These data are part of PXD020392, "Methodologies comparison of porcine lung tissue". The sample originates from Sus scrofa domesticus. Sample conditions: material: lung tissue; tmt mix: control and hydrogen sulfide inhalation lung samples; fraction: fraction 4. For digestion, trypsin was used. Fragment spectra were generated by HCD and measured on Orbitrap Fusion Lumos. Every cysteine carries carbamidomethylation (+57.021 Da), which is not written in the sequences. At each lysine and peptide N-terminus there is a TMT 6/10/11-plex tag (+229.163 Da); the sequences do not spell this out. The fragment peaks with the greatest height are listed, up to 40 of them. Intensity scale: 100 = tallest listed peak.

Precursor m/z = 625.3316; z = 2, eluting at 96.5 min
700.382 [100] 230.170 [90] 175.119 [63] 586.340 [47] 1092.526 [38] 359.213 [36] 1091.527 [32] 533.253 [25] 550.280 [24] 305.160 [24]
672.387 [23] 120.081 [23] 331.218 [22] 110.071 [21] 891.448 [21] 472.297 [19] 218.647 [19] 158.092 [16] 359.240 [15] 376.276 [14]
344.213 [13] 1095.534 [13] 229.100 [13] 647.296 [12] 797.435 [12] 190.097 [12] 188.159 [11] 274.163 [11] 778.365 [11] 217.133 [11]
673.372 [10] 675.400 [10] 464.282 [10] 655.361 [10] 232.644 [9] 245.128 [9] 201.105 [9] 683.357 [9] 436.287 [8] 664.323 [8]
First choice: EINNPMFR
Match probability: 0.99
Mods: only the fixed ones
Precursor error: -0.1 ppm
Share of listed intensity explained: 69%
Cleavages seen: 6 of 7
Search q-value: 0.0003
Explained peaks: imm F = 120.081, y1-NH3 = 158.092, y1 = 175.119, internal-PM-CO = 201.105, internal-PM = 229.100, cleaved tag = 230.170, y2-NH3 = 305.160, a1 = 331.218, b1 = 359.213, b2 = 472.297, y4-NH3 = 533.253, y4 = 550.280, b3 = 586.340, y5-NH3 = 647.296, y5 = 664.323, a4 = 672.387, b4-NH3 = 683.357, b4 = 700.382, y6 = 778.365, b5 = 797.435, y7 = 891.448